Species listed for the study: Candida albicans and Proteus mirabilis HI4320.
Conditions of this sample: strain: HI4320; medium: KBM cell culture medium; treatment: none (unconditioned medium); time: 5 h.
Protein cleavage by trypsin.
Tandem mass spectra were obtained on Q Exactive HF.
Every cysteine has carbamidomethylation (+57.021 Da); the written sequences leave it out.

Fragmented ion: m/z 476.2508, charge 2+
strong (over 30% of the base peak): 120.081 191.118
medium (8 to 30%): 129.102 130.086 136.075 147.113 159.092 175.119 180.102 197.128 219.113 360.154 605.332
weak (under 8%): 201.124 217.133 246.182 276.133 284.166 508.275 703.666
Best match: AFGAPFDVK (99%)
Mods: none
Formula: C46H66N10O12
Mass error: +0.9 ppm
Species: Proteus mirabilis
Order not fixed by the main ion series: A1-F2, F6-D7
Annotated peaks: F immonium 120.081, y1-H2O 129.102, y1-NH3 130.086, y1 147.113, a2 191.118, b2 219.113, y2 246.182, b3 276.133, int PFD 360.154, y4 508.275, y5 605.332